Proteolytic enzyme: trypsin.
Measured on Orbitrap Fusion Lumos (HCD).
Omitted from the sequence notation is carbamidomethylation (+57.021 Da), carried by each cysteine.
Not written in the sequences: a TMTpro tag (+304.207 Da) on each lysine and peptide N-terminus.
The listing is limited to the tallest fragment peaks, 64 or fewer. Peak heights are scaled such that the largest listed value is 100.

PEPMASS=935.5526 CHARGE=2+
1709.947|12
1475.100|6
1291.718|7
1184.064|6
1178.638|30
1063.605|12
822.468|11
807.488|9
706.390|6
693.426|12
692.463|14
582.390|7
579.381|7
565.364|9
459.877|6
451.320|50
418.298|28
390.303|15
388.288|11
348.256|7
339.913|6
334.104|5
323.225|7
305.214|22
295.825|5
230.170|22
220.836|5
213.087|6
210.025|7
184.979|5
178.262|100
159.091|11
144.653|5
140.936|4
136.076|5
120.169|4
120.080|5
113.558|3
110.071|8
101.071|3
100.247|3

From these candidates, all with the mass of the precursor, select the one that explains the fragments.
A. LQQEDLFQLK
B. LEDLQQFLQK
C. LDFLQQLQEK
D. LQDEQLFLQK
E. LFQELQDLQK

Choice E, LFQELQDLQK.

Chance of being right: 0.99
What each peak is: imm Q at 101.07; imm F at 120.08; tag ion at 305.21; a1 at 390.30; b1 at 418.30; y1 at 451.32; b2 at 565.36; y2 at 579.38; y3 at 692.46; b3 at 693.43; y4 at 807.49; b4 at 822.47; b6 at 1063.61; b7 at 1178.64; b8 at 1291.72